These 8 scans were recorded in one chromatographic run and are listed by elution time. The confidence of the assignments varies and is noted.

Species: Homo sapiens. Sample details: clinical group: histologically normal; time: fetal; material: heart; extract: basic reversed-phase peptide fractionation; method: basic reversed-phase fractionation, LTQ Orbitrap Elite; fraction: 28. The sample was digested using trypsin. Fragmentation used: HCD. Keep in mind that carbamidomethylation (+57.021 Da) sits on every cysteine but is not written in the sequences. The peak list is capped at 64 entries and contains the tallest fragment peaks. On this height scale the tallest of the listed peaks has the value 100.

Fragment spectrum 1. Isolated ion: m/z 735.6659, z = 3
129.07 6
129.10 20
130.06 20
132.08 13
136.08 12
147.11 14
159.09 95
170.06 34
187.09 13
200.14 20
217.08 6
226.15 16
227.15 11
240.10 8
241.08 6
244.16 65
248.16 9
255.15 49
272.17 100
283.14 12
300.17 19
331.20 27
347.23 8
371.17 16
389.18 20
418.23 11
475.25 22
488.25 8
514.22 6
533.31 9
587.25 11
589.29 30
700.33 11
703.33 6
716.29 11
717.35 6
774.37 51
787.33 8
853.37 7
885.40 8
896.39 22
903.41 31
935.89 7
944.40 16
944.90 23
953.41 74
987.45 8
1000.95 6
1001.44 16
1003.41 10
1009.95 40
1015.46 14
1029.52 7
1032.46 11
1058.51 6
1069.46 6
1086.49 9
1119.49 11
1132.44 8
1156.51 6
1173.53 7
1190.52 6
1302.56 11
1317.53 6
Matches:
* WLNSGRGDEASEEGQNGSSPK (0.99)
Mass error: +1.3 ppm; Bond coverage: 15 of 20
Peaks accounted for:
y1-18	129.10
y1	147.11
imm(W)	159.09
internal SE	217.08
y2-18	226.15
y2	244.16
a2	272.17
b2	300.17
y3	331.20
y4	418.23
y5	475.25
y12-17^2+	587.25
y6	589.29
y7	717.35
y8	774.37
y9-18	885.40
y18^2+	896.39
y9	903.41
y19-18^2+	944.40
y19-17^2+	944.90
y19^2+	953.41
y20-18^2+	1000.95
y20-17^2+	1001.44
y20^2+	1009.95
b9	1015.46
y10	1032.46
b10-17	1069.46
b10	1086.49
y11	1119.49
b11-17	1156.51
b11	1173.53
y12	1190.52
b12	1302.56

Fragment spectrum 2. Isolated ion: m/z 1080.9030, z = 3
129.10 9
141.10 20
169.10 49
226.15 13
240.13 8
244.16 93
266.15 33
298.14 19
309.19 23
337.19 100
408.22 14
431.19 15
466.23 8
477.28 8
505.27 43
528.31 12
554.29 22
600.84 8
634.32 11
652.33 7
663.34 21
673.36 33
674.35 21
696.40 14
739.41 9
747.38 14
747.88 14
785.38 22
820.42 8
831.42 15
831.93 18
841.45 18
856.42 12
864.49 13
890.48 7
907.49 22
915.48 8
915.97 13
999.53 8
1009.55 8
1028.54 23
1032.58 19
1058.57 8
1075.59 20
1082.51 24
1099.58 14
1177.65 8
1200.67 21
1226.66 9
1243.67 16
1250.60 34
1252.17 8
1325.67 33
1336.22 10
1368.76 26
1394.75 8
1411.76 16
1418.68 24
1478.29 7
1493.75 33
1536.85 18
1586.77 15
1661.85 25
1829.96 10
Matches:
* [Carbamyl]-KEAAKPAPAPAPAPAPAPAPAPEAPKEPAFDPK (0.80)
* KEAAK[Carbamyl]PAPAPAPAPAPAPAPAPEAPKEPAFDPK (0.05)
Localization is not certain.
Peaks accounted for for the leading candidate:
y1-18	129.10
y2-18	226.15
internal APA	240.13
y2	244.16
internal PAP	266.15
internal APE	298.14
internal PAPA	337.19
internal PAFD	431.19
internal PAPEA	466.23
internal PAPAPA	505.27
b5-17	554.29
internal PEAPKE	652.33
y12^2+	663.34
y6	674.35
b7	739.41
y14^2+	747.38
y14^2+ isotope	747.88
y7-18	785.38
y16^2+	831.42
y16^2+ isotope	831.93
b9-17	890.48
b9	907.49
y18^2+	915.48
y18^2+ isotope	915.97
y9	1028.54
b11-17	1058.57
b11	1075.59
y10	1099.58
b13	1243.67
y12	1325.67
b15-17	1394.75
b15	1411.76
y14	1493.75
y16	1661.85

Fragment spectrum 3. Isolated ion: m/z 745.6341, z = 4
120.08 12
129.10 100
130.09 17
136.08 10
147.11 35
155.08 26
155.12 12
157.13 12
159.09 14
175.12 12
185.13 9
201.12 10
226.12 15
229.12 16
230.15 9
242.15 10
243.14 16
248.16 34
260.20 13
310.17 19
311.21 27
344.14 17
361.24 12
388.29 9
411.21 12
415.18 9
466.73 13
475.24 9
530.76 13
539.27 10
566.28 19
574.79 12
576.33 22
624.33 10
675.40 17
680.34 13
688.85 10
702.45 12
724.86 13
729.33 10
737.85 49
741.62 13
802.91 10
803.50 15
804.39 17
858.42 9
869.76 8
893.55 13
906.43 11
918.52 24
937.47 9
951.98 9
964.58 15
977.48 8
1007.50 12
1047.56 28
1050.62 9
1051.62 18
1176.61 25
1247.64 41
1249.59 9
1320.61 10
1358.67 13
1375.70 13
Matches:
* [Carbamyl]-KALQEAHQQALDDLQAEEDKVNTLTK (0.99)
Mass error: +4.3 ppm; Bond coverage: 17 of 25
Peaks accounted for:
y1-18	129.10
y1-17	130.09
y1	147.11
internal AL-28	157.13
internal AL	185.13
internal LD-28	201.12
b2-17	226.12
internal LD	229.12
y2-18	230.15
internal LQ	242.15
b2	243.14
y2	248.16
internal LDD	344.14
y3	361.24
b7^2+	411.21
internal ALDD	415.18
b8-17^2+	466.73
b8^2+	475.24
b9-17^2+	530.76
b9^2+	539.27
b10-17^2+	566.28
b10^2+	574.79
y5	576.33
y11^2+	624.33
y6	675.40
b12-17^2+	680.34
b12^2+	688.85
b13-17^2+	737.85
b14^2+	802.91
y7	803.50
b7-17	804.39
b15-17^2+	858.42
y8	918.52
y17^2+	951.98
y18-17^2+	1007.50
y9	1047.56
y10	1176.61
y11	1247.64
b12-18	1358.67
y12	1375.70

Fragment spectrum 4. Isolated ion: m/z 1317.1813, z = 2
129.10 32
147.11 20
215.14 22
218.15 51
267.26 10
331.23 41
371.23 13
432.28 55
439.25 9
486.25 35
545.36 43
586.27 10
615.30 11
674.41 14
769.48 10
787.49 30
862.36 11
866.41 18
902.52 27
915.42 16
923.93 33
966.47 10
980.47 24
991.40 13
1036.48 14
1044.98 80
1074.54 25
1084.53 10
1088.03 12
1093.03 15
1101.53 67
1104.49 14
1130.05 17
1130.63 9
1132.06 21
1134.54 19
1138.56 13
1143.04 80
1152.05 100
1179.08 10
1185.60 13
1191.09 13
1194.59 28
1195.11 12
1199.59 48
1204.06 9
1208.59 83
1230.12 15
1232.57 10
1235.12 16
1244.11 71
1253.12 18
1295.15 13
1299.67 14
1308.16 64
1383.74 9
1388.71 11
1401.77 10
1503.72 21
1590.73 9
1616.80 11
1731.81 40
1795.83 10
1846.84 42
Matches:
* KLEDECSELKRDIDDLELTLAK (0.99)
Mass error: +8.2 ppm; Bond coverage: 18 of 21
Peaks accounted for:
y1-18	129.10
y1	147.11
internal LT	215.14
y2	218.15
y3	331.23
b3	371.23
y4	432.28
b4	486.25
y5	545.36
b5	615.30
y6	674.41
y7-18	769.48
y7	787.49
b7	862.36
b14^2+	866.41
y8	902.52
b15-17^2+	915.42
b15^2+	923.93
b16^2+	980.47
b8	991.40
b17-17^2+	1036.48
b17^2+	1044.98
y18^2+	1074.54
b18-17^2+	1093.03
b18^2+	1101.53
b9	1104.49
y10	1130.63
y19^2+	1132.06
b19-18^2+	1143.04
b19^2+	1152.05
b20-18^2+	1199.59
b20^2+	1208.59
b10	1232.57
b21-18^2+	1235.12
b21^2+	1244.11
y21^2+	1253.12
precursor-18^2+	1308.16
y12-18	1383.74
y12	1401.77
b12	1503.72
b13	1616.80
b14	1731.81
b15	1846.84

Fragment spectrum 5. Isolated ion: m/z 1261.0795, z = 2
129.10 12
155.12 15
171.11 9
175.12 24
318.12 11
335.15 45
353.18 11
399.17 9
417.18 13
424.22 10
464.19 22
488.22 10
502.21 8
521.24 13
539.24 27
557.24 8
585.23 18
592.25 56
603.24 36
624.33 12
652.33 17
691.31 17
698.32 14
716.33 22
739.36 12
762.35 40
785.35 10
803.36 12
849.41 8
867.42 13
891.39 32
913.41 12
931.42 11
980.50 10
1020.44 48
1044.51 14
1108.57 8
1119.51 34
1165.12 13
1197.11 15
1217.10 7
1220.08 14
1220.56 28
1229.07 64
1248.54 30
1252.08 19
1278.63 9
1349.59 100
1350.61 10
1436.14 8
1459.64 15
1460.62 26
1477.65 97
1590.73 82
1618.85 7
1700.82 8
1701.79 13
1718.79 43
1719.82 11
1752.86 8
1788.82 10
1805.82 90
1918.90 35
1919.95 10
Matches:
* [Acetyl]-KMDADLSQLQTEVEEAVQECR (0.99)
Mass error: -1.1 ppm; Bond coverage: 19 of 20
Peaks accounted for:
b1	171.11
y1	175.12
y2-17	318.12
y2	335.15
b3-18	399.17
b3	417.18
y3	464.19
b4	488.22
b5-18	585.23
y4	592.25
b5	603.24
y5	691.31
b6-18	698.32
b6	716.33
y6	762.35
b7-18	785.35
b7	803.36
y7	891.39
b8-18	913.41
y8	1020.44
b9	1044.51
y9	1119.51
y10	1248.54
y11	1349.59
y12-18	1459.64
y12-17	1460.62
y12	1477.65
y13	1590.73
y14	1718.79
y15	1805.82
y16	1918.90

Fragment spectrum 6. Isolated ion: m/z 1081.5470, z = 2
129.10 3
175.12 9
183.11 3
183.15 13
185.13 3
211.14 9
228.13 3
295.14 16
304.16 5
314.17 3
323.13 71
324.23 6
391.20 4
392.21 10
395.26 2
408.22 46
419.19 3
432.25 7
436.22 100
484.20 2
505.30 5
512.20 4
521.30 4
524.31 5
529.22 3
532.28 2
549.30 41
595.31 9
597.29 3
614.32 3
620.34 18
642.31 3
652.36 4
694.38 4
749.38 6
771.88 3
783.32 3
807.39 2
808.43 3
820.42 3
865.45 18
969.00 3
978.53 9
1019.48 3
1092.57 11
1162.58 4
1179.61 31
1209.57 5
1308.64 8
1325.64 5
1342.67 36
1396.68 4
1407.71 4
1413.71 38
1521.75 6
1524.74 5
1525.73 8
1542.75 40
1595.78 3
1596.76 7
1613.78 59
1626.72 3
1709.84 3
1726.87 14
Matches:
* [Gln->pyro-Glu]-QNPLLAEAYSNLGNVYKER (0.99)
Mass error: -0.4 ppm; Bond coverage: 17 of 18
Peaks accounted for:
y1	175.12
internal PL-28	183.15
internal LA	185.13
internal PL	211.14
internal NL	228.13
a3	295.14
y2	304.16
internal LAE	314.17
b3	323.13
internal PLL	324.23
internal PLLA	395.26
a4	408.22
b4-17	419.19
y3	432.25
b4	436.22
a5	521.30
internal PLLAE	524.31
b5-17	532.28
b5	549.30
y4	595.31
b6	620.34
y5	694.38
b7	749.38
y13^2+	771.88
y14^2+	807.39
y6	808.43
b8	820.42
y7	865.45
y17^2+	969.00
y8	978.53
y9	1092.57
y10-17	1162.58
y10	1179.61
y11-17	1325.64
y11	1342.67
y12-17	1396.68
y12	1413.71
y13-18	1524.74
y13-17	1525.73
y13	1542.75
y14-18	1595.78
y14-17	1596.76
y14	1613.78
y15-17	1709.84
y15	1726.87

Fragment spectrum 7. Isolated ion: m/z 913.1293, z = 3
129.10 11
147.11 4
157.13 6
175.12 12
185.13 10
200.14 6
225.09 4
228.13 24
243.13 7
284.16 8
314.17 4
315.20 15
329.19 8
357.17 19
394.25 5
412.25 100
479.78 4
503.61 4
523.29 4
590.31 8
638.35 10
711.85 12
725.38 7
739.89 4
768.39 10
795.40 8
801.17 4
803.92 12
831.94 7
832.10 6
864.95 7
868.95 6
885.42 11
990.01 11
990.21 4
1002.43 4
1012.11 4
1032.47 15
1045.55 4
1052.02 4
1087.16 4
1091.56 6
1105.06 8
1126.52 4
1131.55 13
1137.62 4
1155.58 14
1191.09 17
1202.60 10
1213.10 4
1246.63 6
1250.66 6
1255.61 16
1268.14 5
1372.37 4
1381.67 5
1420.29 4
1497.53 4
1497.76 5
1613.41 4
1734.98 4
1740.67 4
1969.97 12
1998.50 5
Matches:
* [Carbamyl]-ALEATTEHIRQELAVFCSPEPPAK (0.99)
Mass error: +4.4 ppm; Bond coverage: 16 of 23
Peaks accounted for:
y1-18	129.10
y1	147.11
internal LA-28	157.13
internal LA	185.13
a2	200.14
b2	228.13
internal LE	243.13
internal LEA	314.17
y3	315.20
b3	357.17
y4-18	394.25
y4	412.25
y5-18	523.29
y6	638.35
b12^2+	711.85
y7	725.38
b13^2+	768.39
b14-17^2+	795.40
b14^2+	803.92
y15^2+	864.95
y8	885.42
y17^2+	990.01
y9	1032.47
y19^2+	1105.06
y10	1131.55
y20^2+	1155.58
y21^2+	1191.09
y11	1202.60
y22-18^2+	1246.63
y22^2+	1255.61

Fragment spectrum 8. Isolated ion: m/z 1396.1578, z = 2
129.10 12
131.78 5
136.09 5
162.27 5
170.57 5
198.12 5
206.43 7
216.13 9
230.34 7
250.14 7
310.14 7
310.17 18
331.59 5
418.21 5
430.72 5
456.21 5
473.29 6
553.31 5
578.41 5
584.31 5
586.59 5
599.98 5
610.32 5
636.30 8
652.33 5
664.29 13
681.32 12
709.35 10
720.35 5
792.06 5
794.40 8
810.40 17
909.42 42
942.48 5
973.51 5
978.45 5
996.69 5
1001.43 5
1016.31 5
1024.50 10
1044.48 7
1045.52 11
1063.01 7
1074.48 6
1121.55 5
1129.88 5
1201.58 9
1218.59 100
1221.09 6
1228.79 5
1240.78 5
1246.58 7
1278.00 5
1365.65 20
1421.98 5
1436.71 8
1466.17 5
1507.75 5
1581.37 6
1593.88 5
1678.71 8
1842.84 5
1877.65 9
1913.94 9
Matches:
* [Carbamyl]-FSKEEVDQMFAAFPPDVTGNLDYK (0.95)
Mass error: +5.9 ppm; Bond coverage: 12 of 23
Peaks accounted for:
y1-18	129.10
internal PPD	310.14
y2	310.17
a5	636.30
y5	652.33
b5	664.29
y6	709.35
y7	810.40
y9	1024.50
y10	1121.55
y11-17	1201.58
y11	1218.59
y12	1365.65
y13	1436.71
y14	1507.75
y17	1913.94